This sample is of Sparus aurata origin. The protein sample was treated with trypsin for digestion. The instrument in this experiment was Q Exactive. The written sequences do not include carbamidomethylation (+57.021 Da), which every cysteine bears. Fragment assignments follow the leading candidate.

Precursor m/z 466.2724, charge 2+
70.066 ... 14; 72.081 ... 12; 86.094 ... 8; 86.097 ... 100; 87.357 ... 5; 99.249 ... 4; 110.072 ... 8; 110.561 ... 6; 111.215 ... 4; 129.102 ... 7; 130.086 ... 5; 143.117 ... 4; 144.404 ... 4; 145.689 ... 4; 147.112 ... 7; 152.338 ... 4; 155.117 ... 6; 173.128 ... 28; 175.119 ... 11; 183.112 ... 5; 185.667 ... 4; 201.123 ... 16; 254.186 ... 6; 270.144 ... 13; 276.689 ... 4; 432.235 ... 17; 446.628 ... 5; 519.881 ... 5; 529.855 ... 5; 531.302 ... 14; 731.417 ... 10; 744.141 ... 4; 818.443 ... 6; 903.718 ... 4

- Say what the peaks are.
  175.12 (y1+ +R); 432.24 (y3+ +AW); 531.30 (y4+ +V); 731.42 (y6+ +SL); 818.44 (y7+ +S); 201.12 (b2+ +LS); 183.11 (b2-H2O+); 270.14 (b3-H2O+); 173.13 (a2+); 72.08 (Imm-V); 86.10 (Imm-L/I)

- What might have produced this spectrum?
  LSSLVAWR
Probability correct: 0.98
Runners-up: none close

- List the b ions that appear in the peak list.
  b2.

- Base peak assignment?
  For m/z 86.097, the assignment is Imm-L/I: the immonium ion of leucine or isoleucine.

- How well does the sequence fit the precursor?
  The computed m/z is 466.2716; the error is therefore +1.7 ppm.

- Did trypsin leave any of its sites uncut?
  None present.